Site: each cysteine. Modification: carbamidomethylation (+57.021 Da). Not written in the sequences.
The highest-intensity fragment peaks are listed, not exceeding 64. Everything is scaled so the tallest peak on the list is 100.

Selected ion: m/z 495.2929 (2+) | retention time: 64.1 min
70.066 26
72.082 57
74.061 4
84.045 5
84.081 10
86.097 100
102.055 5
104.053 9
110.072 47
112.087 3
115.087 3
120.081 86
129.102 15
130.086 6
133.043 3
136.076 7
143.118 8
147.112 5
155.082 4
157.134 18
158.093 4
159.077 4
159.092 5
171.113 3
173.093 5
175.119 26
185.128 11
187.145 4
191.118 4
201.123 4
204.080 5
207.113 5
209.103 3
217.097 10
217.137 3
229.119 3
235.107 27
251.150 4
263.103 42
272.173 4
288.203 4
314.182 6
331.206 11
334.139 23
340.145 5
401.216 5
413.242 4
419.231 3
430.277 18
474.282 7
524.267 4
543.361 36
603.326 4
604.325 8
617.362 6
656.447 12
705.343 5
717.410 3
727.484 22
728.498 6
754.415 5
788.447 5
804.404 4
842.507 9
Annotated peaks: y1 +R at 175.119; y3 +GV at 331.206; y4 +V at 430.277; y5 +L at 543.361; y6 +I at 656.447; y7 +A at 727.484; y8 +D at 842.507; b2 +FD at 263.103; b3 +A at 334.139; y1-17 at 158.093; y3-17 at 314.182; y8-17^2+ at 413.242; a2 at 235.107; internal-AI-28 at 157.134; internal-AI at 185.128; imm. V at 72.082; imm. L/I at 86.097; imm. R-17 at 112.087; imm. F at 120.081
Putative IDs:
1. FDAILVGVR | very high
Modifications: none; Theoretical neutral mass: 988.5706 Da; Precursor mass error: +0.7 ppm; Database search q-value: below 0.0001; Protein match: PIG-L family deacetylase (MXAN_6192, Q1CZ50); Residues: 683-691; Protein's organism: Myxococcus xanthus; Precursor neutral mass: 988.571 Da; Stretches of unproven order: G7-V8

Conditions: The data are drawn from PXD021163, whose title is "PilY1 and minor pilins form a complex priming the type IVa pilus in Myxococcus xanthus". Derived from Myxococcus xanthus DK 1622. The sample: strain: DK1622 derivative. Protease: trypsin. Data acquired on Q Exactive.